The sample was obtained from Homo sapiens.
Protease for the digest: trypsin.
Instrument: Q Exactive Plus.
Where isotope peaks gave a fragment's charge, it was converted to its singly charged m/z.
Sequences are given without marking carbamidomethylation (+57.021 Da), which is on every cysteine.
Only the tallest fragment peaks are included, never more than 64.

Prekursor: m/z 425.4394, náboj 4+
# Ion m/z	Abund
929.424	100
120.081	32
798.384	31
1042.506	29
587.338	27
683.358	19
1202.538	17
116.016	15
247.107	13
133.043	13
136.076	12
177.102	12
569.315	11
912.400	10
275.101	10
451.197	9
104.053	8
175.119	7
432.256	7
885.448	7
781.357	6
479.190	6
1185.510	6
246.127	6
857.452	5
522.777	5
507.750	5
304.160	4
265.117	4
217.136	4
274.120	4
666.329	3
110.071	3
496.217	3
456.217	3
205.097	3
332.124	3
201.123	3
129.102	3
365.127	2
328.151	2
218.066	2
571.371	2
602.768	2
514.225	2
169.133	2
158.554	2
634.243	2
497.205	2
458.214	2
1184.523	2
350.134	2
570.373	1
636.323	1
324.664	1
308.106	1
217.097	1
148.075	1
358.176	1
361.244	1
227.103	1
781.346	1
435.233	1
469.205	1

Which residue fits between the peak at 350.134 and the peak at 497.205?
Gap of 147.071 observed, consistent with residue mass 147.068 for phenylalanine (F).

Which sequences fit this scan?
- EYGFCIMDNHKER | high, 99%

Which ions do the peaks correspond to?
- immonium M, 104.053
- immonium H, 110.071
- immonium F, 120.081
- immonium C(cam), 133.043
- immonium Y, 136.076
- y1, 175.119
- internal GF-28, 177.102
- internal GF, 205.097
- internal CI-28, 246.127
- a2, 265.117
- internal CI, 274.120
- b2-18, 275.101
- y2, 304.160
- internal FC, 308.106
- b3-18, 332.124
- b3, 350.134
- internal GFC, 365.127
- y3, 432.256
- a4, 469.205
- b4-18, 479.190
- b4, 497.205
- y4, 569.315
- b10^2+, 634.243
- y5-17, 666.329
- y5, 683.358
- y6-17, 781.357
- y6, 798.384
- y7-17, 912.400
- y7, 929.424
- y8, 1042.506
- y9-18, 1184.523
- y9-17, 1185.510
- y9, 1202.538

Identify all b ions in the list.
b3, b4 and b10.

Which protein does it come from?
DNA topoisomerase 1 (TOP1, P11387), residues 337 to 349.

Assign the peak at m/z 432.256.
The signal at m/z 432.256 corresponds to y3, namely the last 3 residues (KER), charge 1+.

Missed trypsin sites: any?
1, on the C-terminal side of K11.